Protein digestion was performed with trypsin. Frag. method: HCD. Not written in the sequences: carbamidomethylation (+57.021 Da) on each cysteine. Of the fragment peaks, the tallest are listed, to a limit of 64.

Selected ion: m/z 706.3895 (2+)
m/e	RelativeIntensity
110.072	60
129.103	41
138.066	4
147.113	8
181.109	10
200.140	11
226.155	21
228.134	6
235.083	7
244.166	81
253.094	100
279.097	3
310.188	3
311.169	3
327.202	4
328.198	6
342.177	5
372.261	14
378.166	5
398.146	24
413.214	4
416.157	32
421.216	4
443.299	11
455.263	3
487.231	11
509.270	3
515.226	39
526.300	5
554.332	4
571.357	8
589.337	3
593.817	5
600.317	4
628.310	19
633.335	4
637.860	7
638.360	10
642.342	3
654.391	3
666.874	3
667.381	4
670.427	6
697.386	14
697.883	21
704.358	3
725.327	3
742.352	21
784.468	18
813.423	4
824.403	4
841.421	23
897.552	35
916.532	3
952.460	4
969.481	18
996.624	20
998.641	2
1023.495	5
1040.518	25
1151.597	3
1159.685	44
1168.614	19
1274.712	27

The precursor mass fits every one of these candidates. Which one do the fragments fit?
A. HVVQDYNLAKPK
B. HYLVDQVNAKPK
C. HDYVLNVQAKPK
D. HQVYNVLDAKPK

Candidate C.

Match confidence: 99%
Peak assignments:
Imm-H	110.072
y1-H2O+	129.103
y1+	147.113
int(AK)	200.140
y2-H2O+	226.155
int(LN)	228.134
b2-H2O+	235.083
y2+	244.166
b2+	253.094
int(DY)	279.097
y6-NH3++	327.202
int(QAK)	328.198
int(NVQ)	342.177
y3+	372.261
int(DYV)	378.166
b3-H2O+	398.146
int(NVQA)	413.214
b3+	416.157
b7++	421.216
y4+	443.299
int(LNVQ)	455.263
a4+	487.231
b4+	515.226
y5-NH3+	554.332
y5+	571.357
a5+	600.317
b5+	628.310
b11++	633.335
y11++	637.860
y11++ isotope	638.360
y6+	670.427
parent-H2O++	697.386
parent-NH3++	697.883
b6-NH3+	725.327
b6+	742.352
y7+	784.468
a7+	813.423
b7-NH3+	824.403
b7+	841.421
y8+	897.552
b8-NH3+	952.460
b8+	969.481
y9+	996.624
b9-NH3+	1023.495
b9+	1040.518
y10+	1159.685
b10+	1168.614
y11+	1274.712